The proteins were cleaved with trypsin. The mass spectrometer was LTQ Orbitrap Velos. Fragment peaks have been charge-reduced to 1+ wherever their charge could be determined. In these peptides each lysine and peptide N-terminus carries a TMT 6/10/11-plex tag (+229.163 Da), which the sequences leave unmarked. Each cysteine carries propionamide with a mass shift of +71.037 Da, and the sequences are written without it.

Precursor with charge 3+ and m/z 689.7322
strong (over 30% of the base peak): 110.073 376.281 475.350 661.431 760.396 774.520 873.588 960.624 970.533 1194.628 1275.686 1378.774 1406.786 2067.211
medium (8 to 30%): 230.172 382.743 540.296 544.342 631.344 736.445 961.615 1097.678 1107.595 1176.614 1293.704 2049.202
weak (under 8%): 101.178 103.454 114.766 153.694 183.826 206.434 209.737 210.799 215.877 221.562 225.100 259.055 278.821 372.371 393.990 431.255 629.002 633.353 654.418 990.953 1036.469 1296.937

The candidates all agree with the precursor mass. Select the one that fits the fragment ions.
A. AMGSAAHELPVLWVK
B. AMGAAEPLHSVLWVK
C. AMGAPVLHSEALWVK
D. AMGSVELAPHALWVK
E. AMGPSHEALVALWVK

B

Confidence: 0.99
Assignments:
661.431	y3+
970.533	b8+
110.073	Imm-H
774.520	y4+
760.396	b6+
1194.628	b10+
960.624	y6+
873.588	y5+
376.281	y1+
2067.211	precursor+
475.350	y2+
1275.686	b11-H2O+
1406.786	b12+
1176.614	b10-H2O+
1107.595	b9+
1293.704	b11+
1097.678	y7+
631.344	b5+
230.172	whole tag
225.100	internal HS
654.418	y9++